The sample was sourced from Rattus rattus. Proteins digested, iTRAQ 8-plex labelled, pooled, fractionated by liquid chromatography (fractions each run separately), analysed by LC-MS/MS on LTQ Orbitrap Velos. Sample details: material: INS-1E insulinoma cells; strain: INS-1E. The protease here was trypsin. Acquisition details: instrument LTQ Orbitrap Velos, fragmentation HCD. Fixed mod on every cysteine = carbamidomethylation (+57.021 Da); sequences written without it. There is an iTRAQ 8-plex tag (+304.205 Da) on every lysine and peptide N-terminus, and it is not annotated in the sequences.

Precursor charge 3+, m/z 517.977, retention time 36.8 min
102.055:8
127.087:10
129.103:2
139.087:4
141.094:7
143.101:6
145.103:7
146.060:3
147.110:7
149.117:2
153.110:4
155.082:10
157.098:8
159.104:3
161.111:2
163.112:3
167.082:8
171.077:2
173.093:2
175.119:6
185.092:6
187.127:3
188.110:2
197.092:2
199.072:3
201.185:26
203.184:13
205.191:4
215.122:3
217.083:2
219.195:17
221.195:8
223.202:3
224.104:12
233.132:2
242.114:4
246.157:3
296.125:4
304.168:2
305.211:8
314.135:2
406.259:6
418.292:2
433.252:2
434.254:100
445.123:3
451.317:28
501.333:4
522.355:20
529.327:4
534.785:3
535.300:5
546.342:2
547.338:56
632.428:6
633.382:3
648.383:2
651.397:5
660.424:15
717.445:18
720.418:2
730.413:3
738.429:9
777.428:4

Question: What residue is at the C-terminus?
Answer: It is lysine (K).

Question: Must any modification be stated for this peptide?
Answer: No, none.

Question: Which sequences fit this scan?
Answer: ELLGPSEAK, 99%

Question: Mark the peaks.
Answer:
| m/z | ion |
|---|---|
| 451.317 | y1 |
| 522.355 | y2 |
| 651.397 | y3 |
| 738.429 | y4 |
| 434.254 | b1 |
| 547.338 | b2 |
| 660.424 | b3 |
| 717.445 | b4 |
| 633.382 | y3-H2O |
| 720.418 | y4-H2O |
| 529.327 | b2-H2O |
| 406.259 | a1 |
| 632.428 | a3 |
| 127.087 | internal-GP-CO |
| 155.082 | internal-GP |
| 157.098 | internal-PS-CO |
| 167.082 | internal-PS-H2O |
| 185.092 | internal-PS |
| 199.072 | internal-SE-H2O |
| 217.083 | internal-SE |
| 224.104 | internal-GPS-H2O |
| 242.114 | internal-GPS |
| 296.125 | internal-PSE-H2O |
| 314.135 | internal-PSE |
| 102.055 | E immonium |
| 305.211 | cleaved tag |

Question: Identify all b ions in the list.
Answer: b1, b2, b3 and b4.

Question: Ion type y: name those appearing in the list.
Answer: y1, y2, y3 and y4.

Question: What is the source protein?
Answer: Kinesin-like protein KIF22 (Kif22, Q5I0E8, Rattus norvegicus), residues 384 to 392.

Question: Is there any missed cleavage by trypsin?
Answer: No missed cleavages.